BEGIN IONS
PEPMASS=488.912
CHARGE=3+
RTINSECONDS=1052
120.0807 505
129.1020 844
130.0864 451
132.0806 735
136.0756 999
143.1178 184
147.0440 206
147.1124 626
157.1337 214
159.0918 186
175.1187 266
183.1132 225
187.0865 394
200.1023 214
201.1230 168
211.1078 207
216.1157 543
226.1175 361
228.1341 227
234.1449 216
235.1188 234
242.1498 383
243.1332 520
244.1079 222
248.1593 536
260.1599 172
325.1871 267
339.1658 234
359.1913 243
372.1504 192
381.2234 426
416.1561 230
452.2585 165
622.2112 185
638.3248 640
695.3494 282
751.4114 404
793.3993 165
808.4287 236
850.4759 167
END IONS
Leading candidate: GWD[Carbamidomethyl]AQVLGEAPHK
Assignment confidence: about even, 60%
Lower-ranked matches: [Carbamidomethyl]-GWDAQVLGEAPHK [less likely, 30%]
Ion assignments, taking the likeliest candidate: {"129.10": "y1-H2O+", "130.09": "y1-NH3+", "147.11": "y1+", "159.09": "imm(W)", "216.12": "a2+", "244.11": "b2+", "372.15": "internal-D[Carbamidomethyl]AQ", "381.22": "y3+", "416.16": "b3+", "452.26": "y4+", "638.32": "y6+", "695.35": "y12-H2O++", "751.41": "y7+", "850.48": "y8+"}

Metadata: Species sampled: Arabidopsis thaliana. The sample: material: anthers; time: flower stage 12-15; extract: immunoprecipitate. Enzyme used for proteolysis: trypsin. Measured on LTQ (HCD).